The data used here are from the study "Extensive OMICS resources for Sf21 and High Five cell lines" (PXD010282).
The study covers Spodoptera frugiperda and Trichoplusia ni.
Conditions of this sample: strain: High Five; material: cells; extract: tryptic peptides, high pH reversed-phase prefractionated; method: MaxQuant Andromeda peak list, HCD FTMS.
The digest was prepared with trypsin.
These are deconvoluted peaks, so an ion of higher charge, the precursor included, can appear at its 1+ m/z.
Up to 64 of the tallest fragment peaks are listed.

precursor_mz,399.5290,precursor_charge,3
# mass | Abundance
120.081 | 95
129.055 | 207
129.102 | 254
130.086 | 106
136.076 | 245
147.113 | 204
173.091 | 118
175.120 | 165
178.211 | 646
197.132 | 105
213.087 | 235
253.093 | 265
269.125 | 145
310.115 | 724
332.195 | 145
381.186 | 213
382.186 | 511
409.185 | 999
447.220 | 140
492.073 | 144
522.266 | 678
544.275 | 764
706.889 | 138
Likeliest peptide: N[+0.9840]HGVIMPDANK
How sure: confident
Modifications: deamidation on N1; Formula: C50H81N15O17S; Mass error: -0.3 ppm; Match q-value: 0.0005; Neutral mass: 1195.565 Da
Peak identities: 129.102 is y1-18, 130.086 is y1-17, 147.113 is y1, 213.087 is PD internal, 253.093 is b2, 310.115 is b3, 332.195 is y3, 381.186 is a4, 409.185 is b4, 447.220 is y4, 522.266 is b5, 544.275 is y5